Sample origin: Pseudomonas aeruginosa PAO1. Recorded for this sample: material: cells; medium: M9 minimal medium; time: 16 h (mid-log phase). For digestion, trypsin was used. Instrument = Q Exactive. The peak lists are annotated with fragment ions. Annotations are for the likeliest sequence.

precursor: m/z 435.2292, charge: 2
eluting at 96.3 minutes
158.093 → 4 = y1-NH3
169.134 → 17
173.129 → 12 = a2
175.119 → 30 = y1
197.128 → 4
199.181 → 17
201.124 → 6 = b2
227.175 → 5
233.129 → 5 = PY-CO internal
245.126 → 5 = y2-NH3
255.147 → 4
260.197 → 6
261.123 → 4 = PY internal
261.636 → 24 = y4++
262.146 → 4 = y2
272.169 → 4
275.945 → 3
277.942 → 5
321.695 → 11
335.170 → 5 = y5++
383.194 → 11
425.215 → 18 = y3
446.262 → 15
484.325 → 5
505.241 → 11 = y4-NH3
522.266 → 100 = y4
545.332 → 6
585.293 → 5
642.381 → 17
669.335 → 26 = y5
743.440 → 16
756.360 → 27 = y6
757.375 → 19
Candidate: LSFPYSR
Assignment confidence: 0.99
Chemical formula: C41H60N10O11
Theoretical neutral mass: 868.4443 Da
Intensity explained: 62%
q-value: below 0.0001
Protein: Aminopeptidase N (pepN, Q9HZC5)
Taxon: Pseudomonas aeruginosa
Measured neutral mass: 868.444 Da